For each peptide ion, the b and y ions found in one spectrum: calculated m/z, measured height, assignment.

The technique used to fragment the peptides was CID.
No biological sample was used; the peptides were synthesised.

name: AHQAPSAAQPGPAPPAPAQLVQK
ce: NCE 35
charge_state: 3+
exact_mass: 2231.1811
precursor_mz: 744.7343
mz_values: [367.683, 392.240, 408.199, 431.712, 480.238, 487.324, 508.749, 524.811, 557.275, 592.794, 608.856, 615.382, 637.367, 641.320, 663.321, 686.420, 725.365, 734.358, 783.472, 785.441, 809.410, 862.417, 864.476, 873.440, 913.002, 929.982, 951.562, 979.516, 1016.491, 1043.545, 1048.615, 1184.581, 1216.705, 1273.726, 1370.779]
intensity_values: [3.0, 2.0, 1.0, 3.0, 1.0, 1.0, 2.0, 74.0, 3.0, 22.0, 13.0, 2.0, 2.0, 9.0, 2.0, 100.0, 9.0, 4.0, 7.0, 2.0, 1.0, 45.0, 5.0, 2.0, 3.0, 3.0, 7.0, 6.0, 8.0, 3.0, 29.0, 20.0, 3.0, 2.0, 3.0]
ann: ["b8^2", "y7^2", "b4", "b9^2", "b10^2", "y4", "b11^2", "y10^2", "b12^2", "b13^2", "y12^2", "y5", "y13^2", "b14^2", "b7", "y6", "b16^2", "b8", "y7", "y16^2", "b18^2", "b9", "y18^2", "b19^2", "y19^2", "b20^2", "y9", "b21^2", "b11", "b22^2", "y10", "b13", "y12", "y13", "y14"]

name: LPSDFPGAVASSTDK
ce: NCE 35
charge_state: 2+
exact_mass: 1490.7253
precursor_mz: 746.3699
mz_values: [413.203, 450.219, 466.738, 537.251, 540.272, 560.271, 608.289, 657.324, 689.828, 707.357, 714.346, 778.394, 785.383, 835.416, 884.451, 932.468, 955.488, 1042.520, 1079.537, 1194.564, 1281.596, 1345.627, 1378.649]
intensity_values: [9.0, 3.0, 5.0, 6.0, 3.0, 18.0, 13.0, 1.0, 60.0, 8.0, 3.0, 3.0, 2.0, 8.0, 5.0, 100.0, 3.0, 1.0, 20.0, 7.0, 16.0, 3.0, 1.0]
ann: ["b4", "y4", "y10^2", "y5", "y11^2", "b5", "y6", "b6", "y14^2", "y7", "b7", "y8", "b8", "y9", "b9", "y10", "b10", "b11", "y11", "y12", "y13", "b14", "y14"]

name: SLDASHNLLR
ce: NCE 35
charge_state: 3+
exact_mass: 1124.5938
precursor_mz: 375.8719
mz_values: [201.123, 316.150, 326.698, 405.733, 463.246, 515.330, 519.788]
intensity_values: [40.0, 5.0, 3.3, 26.7, 100.0, 3.3, 6.7]
ann: ["b2", "b3", "y5^2", "y7^2", "y8^2", "y4", "y9^2"]